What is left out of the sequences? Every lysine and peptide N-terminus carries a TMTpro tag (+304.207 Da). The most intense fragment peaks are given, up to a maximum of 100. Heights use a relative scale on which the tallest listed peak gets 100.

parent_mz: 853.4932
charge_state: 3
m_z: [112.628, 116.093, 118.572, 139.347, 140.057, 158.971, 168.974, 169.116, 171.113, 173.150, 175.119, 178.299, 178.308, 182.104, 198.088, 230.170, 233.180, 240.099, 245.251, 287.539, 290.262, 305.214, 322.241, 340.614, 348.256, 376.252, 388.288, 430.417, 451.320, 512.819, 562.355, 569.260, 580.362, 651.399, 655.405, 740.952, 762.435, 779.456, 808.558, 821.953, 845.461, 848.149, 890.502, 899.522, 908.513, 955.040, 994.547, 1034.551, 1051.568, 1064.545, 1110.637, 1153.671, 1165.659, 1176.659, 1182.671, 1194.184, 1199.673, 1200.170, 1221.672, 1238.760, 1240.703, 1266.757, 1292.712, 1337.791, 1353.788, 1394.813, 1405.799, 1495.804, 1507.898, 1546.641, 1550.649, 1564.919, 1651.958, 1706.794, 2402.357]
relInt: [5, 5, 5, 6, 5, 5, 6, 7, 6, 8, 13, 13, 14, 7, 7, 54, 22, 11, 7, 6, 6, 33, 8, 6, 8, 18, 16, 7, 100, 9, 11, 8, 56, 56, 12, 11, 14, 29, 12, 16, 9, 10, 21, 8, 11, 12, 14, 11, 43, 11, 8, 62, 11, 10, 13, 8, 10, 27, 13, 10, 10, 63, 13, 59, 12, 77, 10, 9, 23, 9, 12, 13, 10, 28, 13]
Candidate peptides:
1. AKSEELAGLGSQQAEK, 99%
Modified residues: only the fixed ones
Molecular formula: C92[13C]21H191N23[15N]6O36
Error: +1.7 ppm
Bonds covered: 14 of 15
Peak assignments:
- 451.320: y1
- 1394.813: b8
- 1266.757: b6
- 1153.671: b5
- 1337.791: b7
- 651.399: y3
- 580.362: y2
- 1051.568: y7
- 305.214: tag ion
- 779.456: y4
- 1507.898: b9
- 890.502: b12++
- 376.252: b1
- 762.435: y4-NH3
- 994.547: y6
- 1564.919: b10
- 1292.712: y10
- 1221.672: y9
- 808.558: b2
- 562.355: y2-H2O
- 1034.551: y7-NH3
- 1405.799: y11
- 1651.958: b11
- 1238.760: a6
- 512.819: b4++
- 348.256: a1
- 171.113: int(GL)

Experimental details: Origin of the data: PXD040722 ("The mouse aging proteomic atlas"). The sample was obtained from Mus musculus. Experimental condition: strain: C57BL/6J; genotype: wild type; mixed in run: ages 6, 15, 24 and 30 months. Protease for the digest: trypsin. MS instrument: Orbitrap Fusion Lumos.